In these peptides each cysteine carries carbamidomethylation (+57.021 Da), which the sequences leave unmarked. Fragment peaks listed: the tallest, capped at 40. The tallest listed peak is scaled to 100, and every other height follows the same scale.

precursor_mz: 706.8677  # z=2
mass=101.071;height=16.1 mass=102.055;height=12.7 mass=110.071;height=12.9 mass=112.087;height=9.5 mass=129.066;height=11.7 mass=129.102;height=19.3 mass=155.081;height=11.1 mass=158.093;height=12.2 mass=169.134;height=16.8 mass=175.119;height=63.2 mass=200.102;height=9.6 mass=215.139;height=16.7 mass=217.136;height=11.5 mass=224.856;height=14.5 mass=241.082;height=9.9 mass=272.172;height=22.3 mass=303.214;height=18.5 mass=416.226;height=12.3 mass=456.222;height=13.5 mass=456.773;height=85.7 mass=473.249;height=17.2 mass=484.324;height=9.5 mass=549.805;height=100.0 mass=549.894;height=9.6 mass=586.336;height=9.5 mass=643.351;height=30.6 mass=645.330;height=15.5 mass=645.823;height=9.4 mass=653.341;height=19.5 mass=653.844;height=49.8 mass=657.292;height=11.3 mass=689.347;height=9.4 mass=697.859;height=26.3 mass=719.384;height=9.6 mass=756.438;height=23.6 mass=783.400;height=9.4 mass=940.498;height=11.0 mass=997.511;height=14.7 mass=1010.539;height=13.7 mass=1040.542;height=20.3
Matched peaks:
175.12 → y1 +R
416.23 → y4 +PGS
473.25 → y5 +G
586.34 → y6 +L
643.35 → y7 +G
756.44 → y8 +L
456.77 → y9^2 +R
549.81 → y11^2 +AD
129.07 → b2 +AG
200.10 → b3 +A
657.29 → b7
940.50 → b10 +LGL
997.51 → b11 +G
158.09 → y1-NH3
456.22 → y5-NH3
1010.54 → y10-NH3
101.07 → a2
697.86 → p-H2O^2
155.08 → internal GP
112.09 → immonium R-NH3
Match: AGADADRLGLGPGSR, 99%
Molecular formula: C57H97N21O21
Calculated monoisotopic mass: 1411.7168 Da
Explained intensity: 61%
Precursor neutral mass: 1411.721 Da
Order not shown by the fragments: A1-G2, A5-D6, P12-S14

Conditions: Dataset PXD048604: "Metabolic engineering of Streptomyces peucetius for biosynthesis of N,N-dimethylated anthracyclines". Source organism: Streptomyces peucetius subsp. caesius. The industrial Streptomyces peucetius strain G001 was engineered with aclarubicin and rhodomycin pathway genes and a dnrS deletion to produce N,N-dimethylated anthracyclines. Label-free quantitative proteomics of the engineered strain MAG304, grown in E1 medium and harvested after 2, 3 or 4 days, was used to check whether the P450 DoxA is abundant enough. The sample was digested using trypsin. Acquired on Q Exactive HF with HCD.